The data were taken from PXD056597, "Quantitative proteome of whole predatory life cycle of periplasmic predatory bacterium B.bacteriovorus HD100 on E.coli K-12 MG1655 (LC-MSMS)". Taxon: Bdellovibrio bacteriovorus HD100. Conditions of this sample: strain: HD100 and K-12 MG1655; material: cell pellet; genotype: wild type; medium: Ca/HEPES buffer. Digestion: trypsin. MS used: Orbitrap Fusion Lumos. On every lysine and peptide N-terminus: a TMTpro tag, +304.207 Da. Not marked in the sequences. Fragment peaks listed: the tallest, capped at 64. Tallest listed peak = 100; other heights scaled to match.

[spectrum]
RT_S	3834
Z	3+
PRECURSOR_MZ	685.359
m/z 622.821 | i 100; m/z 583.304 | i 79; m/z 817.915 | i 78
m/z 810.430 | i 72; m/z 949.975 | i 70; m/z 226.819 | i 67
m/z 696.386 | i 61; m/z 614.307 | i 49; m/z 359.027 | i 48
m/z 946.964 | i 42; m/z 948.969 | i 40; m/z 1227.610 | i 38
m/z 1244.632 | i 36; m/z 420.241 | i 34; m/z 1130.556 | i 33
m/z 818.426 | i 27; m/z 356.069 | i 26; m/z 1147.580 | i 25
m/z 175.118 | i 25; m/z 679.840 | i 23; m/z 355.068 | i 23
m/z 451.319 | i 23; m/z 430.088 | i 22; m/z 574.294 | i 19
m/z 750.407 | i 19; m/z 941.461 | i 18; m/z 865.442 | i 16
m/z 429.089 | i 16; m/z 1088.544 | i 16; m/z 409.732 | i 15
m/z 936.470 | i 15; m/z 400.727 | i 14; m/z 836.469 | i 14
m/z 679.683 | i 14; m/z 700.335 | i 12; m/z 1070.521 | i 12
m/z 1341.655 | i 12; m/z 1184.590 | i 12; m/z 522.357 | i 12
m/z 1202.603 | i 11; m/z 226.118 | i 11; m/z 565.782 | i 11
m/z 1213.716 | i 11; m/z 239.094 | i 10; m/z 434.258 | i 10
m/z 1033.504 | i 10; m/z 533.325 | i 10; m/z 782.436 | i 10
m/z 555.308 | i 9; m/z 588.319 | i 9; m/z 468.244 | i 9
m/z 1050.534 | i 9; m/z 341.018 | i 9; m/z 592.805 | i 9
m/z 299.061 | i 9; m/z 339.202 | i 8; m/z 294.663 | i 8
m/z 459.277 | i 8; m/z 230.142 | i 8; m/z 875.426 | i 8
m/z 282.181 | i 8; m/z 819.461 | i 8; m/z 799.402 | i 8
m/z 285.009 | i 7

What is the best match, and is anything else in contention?
DYINPPSFVEEQRR (near certain)

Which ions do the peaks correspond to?
175.118 y1; 230.142 y3++; 294.663 y4++; 420.241 b1; 459.277 y3; 555.308 a2; 565.782 y9-NH3++; 574.294 y9++; 583.304 b2; 588.319 y4; 614.307 y10-NH3++; 622.821 y10++; 679.683 precursor-NH3+++; 679.840 y11++; 696.386 b3; 700.335 y5-NH3; 782.436 a4; 799.402 y6-NH3; 810.430 b4; 817.915 y13++; 1033.504 y8-NH3; 1050.534 y8; 1130.556 y9-NH3; 1147.580 y9; 1227.610 y10-NH3; 1244.632 y10; 1341.655 y11-NH3

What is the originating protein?
Putative sporulation protein R (Bd0231, Q6MR68), residues 198 to 211.

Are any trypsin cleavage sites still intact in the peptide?
Number missed: 1, directly after R13.